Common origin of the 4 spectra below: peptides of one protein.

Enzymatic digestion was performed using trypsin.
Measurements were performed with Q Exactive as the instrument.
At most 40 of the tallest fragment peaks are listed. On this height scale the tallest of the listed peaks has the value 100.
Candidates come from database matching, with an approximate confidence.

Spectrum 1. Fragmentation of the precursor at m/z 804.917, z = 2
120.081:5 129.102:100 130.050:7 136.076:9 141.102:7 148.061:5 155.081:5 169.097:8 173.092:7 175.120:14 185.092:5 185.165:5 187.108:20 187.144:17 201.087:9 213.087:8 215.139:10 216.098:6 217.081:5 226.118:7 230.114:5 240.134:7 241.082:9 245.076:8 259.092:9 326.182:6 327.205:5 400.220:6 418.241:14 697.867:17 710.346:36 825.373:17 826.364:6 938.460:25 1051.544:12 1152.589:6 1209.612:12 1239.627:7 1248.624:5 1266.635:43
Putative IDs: {"DVKGGTIIDYEGSVR": "near certain"}
What each peak is: 136.08 imm. Y, 175.12 y1, 187.11 a2, 187.14 internal TI-CO, 215.14 internal TI, 216.10 internal GGT, 400.22 b4, 418.24 y4, 697.87 y13²⁺, 710.35 y6, 825.37 y7, 938.46 y8, 1051.54 y9, 1152.59 y10, 1209.61 y11, 1248.62 b12, 1266.64 y12

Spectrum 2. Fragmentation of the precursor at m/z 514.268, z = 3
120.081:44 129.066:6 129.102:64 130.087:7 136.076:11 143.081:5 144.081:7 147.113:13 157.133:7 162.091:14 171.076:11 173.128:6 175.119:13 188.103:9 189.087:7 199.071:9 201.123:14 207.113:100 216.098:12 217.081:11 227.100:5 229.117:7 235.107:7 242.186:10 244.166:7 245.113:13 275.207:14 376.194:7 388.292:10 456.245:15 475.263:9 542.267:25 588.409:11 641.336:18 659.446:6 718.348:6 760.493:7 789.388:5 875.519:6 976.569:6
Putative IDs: {"SFNTDTDTASIIKK": "near certain"}
What each peak is: 120.08 imm. F, 129.10 y1-H2O, 130.09 y1-NH3, 147.11 y1, 173.13 internal SI-CO, 188.10 internal NT-CO, 189.09 internal TD-CO, 199.07 internal TD-H2O, 201.12 internal SI, 207.11 a2, 216.10 internal NT, 217.08 internal TD, 235.11 b2, 242.19 internal IK, 275.21 y2, 388.29 y3, 588.41 y5, 659.45 y6, 760.49 y7, 875.52 y8, 976.57 y9

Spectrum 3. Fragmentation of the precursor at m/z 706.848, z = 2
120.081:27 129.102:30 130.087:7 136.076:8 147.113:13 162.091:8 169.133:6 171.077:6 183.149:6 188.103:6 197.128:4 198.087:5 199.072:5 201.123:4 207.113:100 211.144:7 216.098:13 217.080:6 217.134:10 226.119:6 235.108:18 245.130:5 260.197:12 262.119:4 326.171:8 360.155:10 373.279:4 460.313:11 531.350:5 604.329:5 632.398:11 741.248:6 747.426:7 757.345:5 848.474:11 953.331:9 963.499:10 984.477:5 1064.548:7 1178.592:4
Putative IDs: {"SFNTDTDTASIIK": "near certain"}
What each peak is: 120.08 imm. F, 129.10 y1-H2O, 130.09 y1-NH3, 147.11 y1, 188.10 internal NT-CO, 198.09 internal NT-H2O, 199.07 internal TD-H2O, 201.12 internal SI, 207.11 a2, 216.10 internal NT, 217.08 internal TD, 235.11 b2, 260.20 y2, 262.12 internal FN, 373.28 y3, 460.31 y4, 531.35 y5, 632.40 y6, 747.43 y7, 848.47 y8, 963.50 y9, 1064.55 y10, 1178.59 y11

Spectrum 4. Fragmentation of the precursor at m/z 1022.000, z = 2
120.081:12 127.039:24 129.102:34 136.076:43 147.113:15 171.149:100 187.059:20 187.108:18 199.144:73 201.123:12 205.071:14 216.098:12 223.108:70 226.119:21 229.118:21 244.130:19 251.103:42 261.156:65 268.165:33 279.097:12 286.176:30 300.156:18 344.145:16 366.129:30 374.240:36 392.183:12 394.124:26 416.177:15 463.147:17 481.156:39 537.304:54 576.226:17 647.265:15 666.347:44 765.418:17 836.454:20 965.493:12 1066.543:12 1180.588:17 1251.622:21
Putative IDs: {"VVSYDDLANTEAVEYLNK": "near certain"}
What each peak is: 129.10 y1-H2O, 136.08 imm. Y, 147.11 y1, 171.15 a2, 187.11 internal VS, 199.14 b2, 201.12 internal DL-CO, 216.10 internal NT, 223.11 internal SY-CO, 229.12 internal DL, 244.13 y2-NH3, 251.10 internal SY, 261.16 y2, 268.17 b3-H2O, 279.10 internal YD, 286.18 b3, 300.16 internal DLA, 344.15 internal DDL, 366.13 internal SYD, 374.24 y3, 392.18 internal VEY, 394.12 internal YDD, 416.18 internal ANTE, 481.16 internal SYDD, 537.30 y4, 666.35 y5, 765.42 y6, 836.45 y7, 965.49 y8, 1066.54 y9, 1180.59 y10, 1251.62 y11

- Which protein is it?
  UTP--glucose-1-phosphate uridylyltransferase (AA0117_g7352, A0A177DF97, Alternaria alternata).

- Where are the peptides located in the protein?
  VVSYDDLANTEAVEYLNK (106-123), SFNTDTDTASIIK (180-192), SFNTDTDTASIIKK (180-193), DVKGGTIIDYEGSVR (298-312).

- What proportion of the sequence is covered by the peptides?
  The peptides include 47 of the 522 residues of the protein (9%).